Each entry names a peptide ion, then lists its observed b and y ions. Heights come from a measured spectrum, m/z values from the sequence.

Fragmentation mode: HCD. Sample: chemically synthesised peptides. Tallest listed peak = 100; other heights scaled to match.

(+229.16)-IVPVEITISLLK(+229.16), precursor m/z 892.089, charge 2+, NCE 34
343.254 75 b_1
376.276 26 y_1
442.323 100 b_2
489.360 16 y_2
539.375 2 b_3
602.444 10 y_3
638.444 7 b_4
689.476 25 y_4
720.966 2 y_11++
767.486 15 b_5
802.560 10 y_5
880.570 9 b_6
903.608 18 y_6
981.618 8 b_7
1016.692 12 y_7
1094.702 6 b_8
1145.734 10 y_8
1181.734 6 b_9
1244.803 4 y_9
1294.818 2 b_10
1341.855 82 y_10
1407.902 4 b_11
1440.924 18 y_11

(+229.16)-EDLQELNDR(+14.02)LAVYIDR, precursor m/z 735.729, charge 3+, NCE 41
175.119 100 y_1
290.146 7 y_2
359.213 28 b_1
403.230 5 y_3
474.240 100 b_2
510.303 43 y_8++
566.293 11 y_4
567.817 3 y_9++
587.324 19 b_3
624.838 2 y_10++
665.362 8 y_5
678.852 3 b_9++
681.380 11 y_11++
715.382 18 b_4
735.393 5 b_10++
736.399 25 y_6
745.902 1 y_12++
770.912 11 b_11++
809.931 1 y_13++
820.446 8 b_12++
844.425 18 b_5
849.483 12 y_7
866.473 14 y_14++
901.978 4 b_13++
923.987 4 y_15++
957.509 4 b_6
958.520 2 b_14++
1016.033 4 b_15++
1071.552 2 b_7
1186.579 4 b_8
1618.855 1 y_13

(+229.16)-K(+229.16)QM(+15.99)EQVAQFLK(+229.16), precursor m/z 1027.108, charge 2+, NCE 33
376.276 100 y_1
489.360 40 y_2
587.428 40 b_1
636.428 40 y_3
709.397 20 b_8++
715.487 20 b_2
764.487 20 y_4
782.932 10 b_9++
835.524 40 y_5
934.592 10 y_6
1062.651 10 y_7
1218.692 10 b_6

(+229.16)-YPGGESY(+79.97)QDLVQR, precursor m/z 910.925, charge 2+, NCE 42
175.119 67 y_1
303.178 27 y_2
393.234 100 b_1
402.246 19 y_3
490.286 4 b_2
515.330 98 y_4
547.308 9 b_3
604.329 8 b_4
630.357 10 y_5
733.372 17 b_5
758.416 4 y_6
820.404 9 b_6
1001.445 2 y_7
1063.433 3 b_7
1088.477 6 y_8
1191.492 1 b_8
1274.541 2 y_10
1306.519 5 b_9
1428.615 7 y_12

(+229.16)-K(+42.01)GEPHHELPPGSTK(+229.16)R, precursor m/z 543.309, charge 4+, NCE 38
175.119 24 y_1
400.276 6 b_1
400.551 6 b_8+++
410.729 14 b_5++
437.769 8 y_6++
450.928 43 y_10+++
457.297 10 b_2
465.252 25 b_10+++
479.259 26 b_6++
486.295 94 y_7++
496.614 19 y_11+++
528.965 17 y_12+++
542.837 43 y_8++
586.340 100 b_3
600.322 16 b_8++
607.359 63 y_9++
675.888 45 y_10++
683.393 18 b_4
820.451 74 b_5
874.531 9 y_6
971.584 13 y_7

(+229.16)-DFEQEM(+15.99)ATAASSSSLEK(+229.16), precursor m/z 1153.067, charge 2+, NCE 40
345.197 100 b_1
376.276 87 y_1
492.266 39 b_2
505.318 40 y_2
618.402 20 y_3
621.308 80 b_3
705.434 22 y_4
749.367 61 b_4
792.466 21 y_5
878.409 63 b_5
879.498 17 y_6
966.531 21 y_7
1025.445 5 b_6
1037.568 15 y_8
1108.605 18 y_9
1209.652 9 y_10
1280.690 8 y_11

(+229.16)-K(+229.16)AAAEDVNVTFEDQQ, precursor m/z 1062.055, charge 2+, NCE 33
147.076 21 y_1
275.135 12 y_2
390.162 9 y_3
572.342 29 b_7++
587.428 25 b_1
629.364 100 b_8++
658.465 11 b_2
666.273 4 y_5
678.898 44 b_9++
767.321 4 y_6
800.539 9 b_4
802.956 6 b_11++
867.477 5 b_12++
924.991 10 b_13++
929.582 14 b_5
1044.609 37 b_6
1143.677 15 b_7
1257.720 26 b_8
1356.789 16 b_9
1457.836 4 b_10

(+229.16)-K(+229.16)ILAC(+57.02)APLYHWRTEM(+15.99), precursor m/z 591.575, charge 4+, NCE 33
166.053 8 y_1
294.218 3 b_1++
350.760 5 b_2++
407.302 8 b_3++
438.195 20 y_6++
442.820 11 b_4++
519.727 6 y_7++
522.836 34 b_5++
542.658 3 b_10+++
552.245 6 y_4
558.354 100 b_6++
604.685 2 b_11+++
606.881 10 b_7++
624.795 4 y_9++
656.718 4 b_12+++
663.423 66 b_8++
733.415 6 b_14+++
738.324 23 y_5
740.329 4 y_11++
744.954 17 b_9++
875.383 16 y_6
1038.446 7 y_7
1115.701 3 b_6
1151.530 1 y_8
1248.583 2 y_9

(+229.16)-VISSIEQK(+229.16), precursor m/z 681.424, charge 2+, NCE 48
329.239 100 b_1
376.276 87 y_1
442.323 31 b_2
504.334 24 y_2
529.355 20 b_3
616.387 31 b_4
633.377 14 y_3
729.471 5 b_5
746.461 4 y_4
858.513 5 b_6
920.525 4 y_6

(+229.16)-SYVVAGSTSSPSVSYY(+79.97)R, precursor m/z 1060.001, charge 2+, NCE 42
175.119 37 y_1
317.202 88 b_1
418.149 6 y_2
480.266 100 b_2
579.334 69 b_3
668.244 11 y_4
678.402 33 b_4
749.440 11 b_5
767.312 4 y_5
806.461 7 b_6
893.493 4 b_7
951.397 8 y_7
1168.605 2 b_10
1226.509 2 y_10